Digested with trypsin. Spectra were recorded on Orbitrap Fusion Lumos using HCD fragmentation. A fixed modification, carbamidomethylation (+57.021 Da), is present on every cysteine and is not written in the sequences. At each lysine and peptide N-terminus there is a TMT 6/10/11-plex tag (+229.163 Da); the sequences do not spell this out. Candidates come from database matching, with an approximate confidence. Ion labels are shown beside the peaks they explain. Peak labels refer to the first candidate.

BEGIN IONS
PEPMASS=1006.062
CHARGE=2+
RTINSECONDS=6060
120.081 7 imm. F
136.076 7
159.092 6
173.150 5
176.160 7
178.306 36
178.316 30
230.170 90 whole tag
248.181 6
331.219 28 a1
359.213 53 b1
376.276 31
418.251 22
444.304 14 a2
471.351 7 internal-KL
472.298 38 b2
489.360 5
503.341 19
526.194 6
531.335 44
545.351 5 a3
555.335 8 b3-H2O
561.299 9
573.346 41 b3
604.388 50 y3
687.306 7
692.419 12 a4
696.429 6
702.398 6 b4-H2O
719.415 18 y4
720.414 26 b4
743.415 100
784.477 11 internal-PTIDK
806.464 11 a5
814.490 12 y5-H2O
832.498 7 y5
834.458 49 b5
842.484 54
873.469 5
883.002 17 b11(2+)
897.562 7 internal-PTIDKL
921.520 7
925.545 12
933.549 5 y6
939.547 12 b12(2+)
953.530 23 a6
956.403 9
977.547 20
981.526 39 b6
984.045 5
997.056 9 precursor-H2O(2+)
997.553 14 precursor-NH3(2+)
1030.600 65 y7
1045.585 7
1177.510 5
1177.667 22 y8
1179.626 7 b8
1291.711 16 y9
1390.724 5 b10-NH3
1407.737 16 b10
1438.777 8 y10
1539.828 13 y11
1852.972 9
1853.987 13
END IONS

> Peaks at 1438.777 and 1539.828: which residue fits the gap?
The match is threonine (T): gap 101.051, residue mass 101.048.

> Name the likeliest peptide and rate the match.
EITFNFPTIDKLD - secure, 99%

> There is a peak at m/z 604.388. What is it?
mz=604.388; ion=y3; description=the last 3 residues (KLD), charge 1+